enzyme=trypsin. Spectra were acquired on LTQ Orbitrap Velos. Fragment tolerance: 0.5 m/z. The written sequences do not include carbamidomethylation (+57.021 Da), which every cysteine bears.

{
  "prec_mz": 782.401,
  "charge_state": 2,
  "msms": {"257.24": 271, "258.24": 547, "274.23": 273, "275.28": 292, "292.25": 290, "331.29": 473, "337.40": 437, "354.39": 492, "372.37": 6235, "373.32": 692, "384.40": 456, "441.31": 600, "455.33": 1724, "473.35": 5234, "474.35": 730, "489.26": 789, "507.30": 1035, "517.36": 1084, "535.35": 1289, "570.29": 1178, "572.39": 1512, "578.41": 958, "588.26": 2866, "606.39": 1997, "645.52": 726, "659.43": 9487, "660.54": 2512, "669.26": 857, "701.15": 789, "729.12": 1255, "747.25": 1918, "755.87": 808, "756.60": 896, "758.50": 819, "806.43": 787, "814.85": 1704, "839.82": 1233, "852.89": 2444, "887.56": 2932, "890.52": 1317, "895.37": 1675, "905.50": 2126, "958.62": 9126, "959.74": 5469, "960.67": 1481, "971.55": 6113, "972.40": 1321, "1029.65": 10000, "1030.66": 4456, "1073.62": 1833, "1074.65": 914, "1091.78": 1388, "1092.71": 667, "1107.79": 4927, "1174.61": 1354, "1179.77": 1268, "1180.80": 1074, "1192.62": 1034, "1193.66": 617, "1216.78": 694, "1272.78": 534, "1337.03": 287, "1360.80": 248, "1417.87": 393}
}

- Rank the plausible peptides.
  FGSGWAWLSVTPQK
Confidence: 99%

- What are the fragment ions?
    275.28 y2
  372.37 y3
  473.35 y4
  572.39 y5
  659.43 y6
  958.62 y8
  1029.65 y9
  1272.78 y11
  292.25 b3
  535.35 b5
  606.39 b6
  905.50 b8
  1192.62 b11
  1417.87 b13
  257.24 y2-H2O
  258.24 y2-NH3
  354.39 y3-H2O
  455.33 y4-H2O
  274.23 b3-H2O
  331.29 b4-H2O
  517.36 b5-H2O
  588.26 b6-H2O
  887.56 b8-H2O
  1073.62 b10-H2O
  1174.61 b11-H2O
  507.30 a5
  578.41 a6
  373.32 y3 M+1
  474.35 y4 M+1
  660.54 y6 M+1
  959.74 y8 M+1
  1030.66 y9 M+1
  1074.65 b10-H2O M+1
  1193.66 b11 M+1

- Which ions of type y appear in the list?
  y2, y3, y4, y5, y6, y8, y9 and y11.

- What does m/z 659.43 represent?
  The annotation at m/z 659.43 is y6, which stands for the last 6 residues (SVTPQK), charge 1+.